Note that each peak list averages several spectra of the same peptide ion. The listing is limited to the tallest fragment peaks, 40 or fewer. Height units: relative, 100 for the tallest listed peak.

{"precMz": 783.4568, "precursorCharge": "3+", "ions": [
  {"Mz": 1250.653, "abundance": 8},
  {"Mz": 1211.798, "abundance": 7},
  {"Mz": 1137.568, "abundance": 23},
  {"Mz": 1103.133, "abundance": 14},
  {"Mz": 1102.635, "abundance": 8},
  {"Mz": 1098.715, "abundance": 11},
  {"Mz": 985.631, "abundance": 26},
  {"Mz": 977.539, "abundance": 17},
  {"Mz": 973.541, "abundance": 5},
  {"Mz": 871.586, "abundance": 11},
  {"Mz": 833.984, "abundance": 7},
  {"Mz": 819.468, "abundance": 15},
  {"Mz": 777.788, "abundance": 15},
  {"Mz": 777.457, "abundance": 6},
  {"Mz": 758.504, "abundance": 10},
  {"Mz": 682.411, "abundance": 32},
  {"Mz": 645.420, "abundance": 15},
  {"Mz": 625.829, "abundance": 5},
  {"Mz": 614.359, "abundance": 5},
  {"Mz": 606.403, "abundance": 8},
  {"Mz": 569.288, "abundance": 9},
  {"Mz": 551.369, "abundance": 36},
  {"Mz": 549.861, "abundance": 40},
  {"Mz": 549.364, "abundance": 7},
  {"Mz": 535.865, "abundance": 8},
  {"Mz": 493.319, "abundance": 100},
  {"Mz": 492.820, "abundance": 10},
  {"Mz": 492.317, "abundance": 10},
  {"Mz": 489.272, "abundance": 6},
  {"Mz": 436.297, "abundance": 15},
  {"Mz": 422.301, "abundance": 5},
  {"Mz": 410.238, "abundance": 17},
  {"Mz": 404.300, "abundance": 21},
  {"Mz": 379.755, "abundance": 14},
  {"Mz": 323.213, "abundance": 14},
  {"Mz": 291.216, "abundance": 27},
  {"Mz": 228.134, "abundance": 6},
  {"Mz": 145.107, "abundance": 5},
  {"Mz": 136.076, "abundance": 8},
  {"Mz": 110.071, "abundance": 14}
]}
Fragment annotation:
y1 +K[iTRAQ4plex]	291.216
y2 +L	404.300
y3 +F	551.369
y4 +M	682.411
y5 +H	819.468
y5++	410.238
y7 +GT	977.539
y7++	489.272
y8 +C[Carbamidomethyl]	1137.568
y8++	569.288
y9 +L	1250.653
y9++	625.829
b3 +[iTRAQ4plex]-LK[iTRAQ4plex]D	645.420
b3++	323.213
b4 +L	758.504
b4++	379.755
b5 +I	871.586
b5++	436.297
b6 +N	985.631
b6++	493.319
b7 +I	1098.715
b7++	549.861
b8 +L	1211.798
b8++	606.403
b12++	833.984
prec-H2O+++	777.457
prec-NH3+++	777.788
internal IN	228.134
H immonium	110.071
whole tag	145.107
Best match: [iTRAQ4plex]-LK[iTRAQ4plex]DLINILC[Carbamidomethyl]GTHMFLK[iTRAQ4plex] [secure, 99%]
Explained intensity: 87%
Order not fixed by the main ion series: L1-D3, G10-T11

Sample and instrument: Sample organism: Plasmodium falciparum. Precursor fragmentation: HCD.